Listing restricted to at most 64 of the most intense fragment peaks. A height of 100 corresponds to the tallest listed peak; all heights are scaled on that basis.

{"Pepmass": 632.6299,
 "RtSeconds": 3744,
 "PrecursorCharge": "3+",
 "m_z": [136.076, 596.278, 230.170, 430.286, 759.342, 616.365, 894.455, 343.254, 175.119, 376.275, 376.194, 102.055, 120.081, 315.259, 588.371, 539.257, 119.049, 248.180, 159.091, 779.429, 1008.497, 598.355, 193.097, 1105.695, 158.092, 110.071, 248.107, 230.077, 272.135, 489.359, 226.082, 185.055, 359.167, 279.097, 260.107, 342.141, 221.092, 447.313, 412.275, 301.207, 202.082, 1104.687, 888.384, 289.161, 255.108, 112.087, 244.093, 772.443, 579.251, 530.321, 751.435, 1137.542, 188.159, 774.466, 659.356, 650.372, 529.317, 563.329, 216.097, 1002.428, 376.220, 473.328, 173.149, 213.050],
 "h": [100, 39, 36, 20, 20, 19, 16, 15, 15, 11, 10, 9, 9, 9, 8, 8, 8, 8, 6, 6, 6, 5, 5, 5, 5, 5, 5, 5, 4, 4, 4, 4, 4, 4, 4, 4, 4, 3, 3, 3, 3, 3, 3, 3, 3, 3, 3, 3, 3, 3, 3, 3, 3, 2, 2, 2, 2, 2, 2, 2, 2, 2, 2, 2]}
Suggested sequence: (tmt)-ISWYDNEYGYSNR (0.99)
Mods: a TMT 6/10/11-plex tag on the N-terminus
Formula: C83[13C]4H119N20[15N]O27
Calculated monoisotopic mass: 1894.8689 Da
Mass error: -0.5 ppm
Bonds covered: 12 of 12
Cleavage: one end was not made by the enzyme
Marked peaks: Y immonium 136.076 | y5 596.278 | tag ion 230.170 | b2 430.286 | y6 759.342 | b3 616.365 | b5 894.455 | b1 343.254 | y1 175.119 | y3 376.194 | E immonium 102.055 | a1 315.259 | a3 588.371 | y4 539.257 | W immonium 159.091 | b4 779.429 | b6 1008.497 | b3-18 598.355 | int. YG-28 193.097 | y1-17 158.092 | int. DN 230.077 | y2-17 272.135 | int. NE-18 226.082 | y3-17 359.167 | int. YD 279.097 | int. YG 221.092 | b2-18 412.275 | int. SN 202.082 | y7 888.384 | y2 289.161 | R-17 immonium 112.087 | int. NE 244.093 | y5-17 579.251 | a4 751.435 | b7 1137.542 | int. NE-28 216.097 | y8 1002.428

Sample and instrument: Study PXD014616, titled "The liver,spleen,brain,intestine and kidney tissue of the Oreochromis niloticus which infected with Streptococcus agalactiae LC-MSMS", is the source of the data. The analysed material came from Oreochromis niloticus niloticus. The sample: fraction: 10. The peptides come from proteins digested with trypsin. The measurements used Q Exactive as the mass spectrometer and HCD for fragmentation.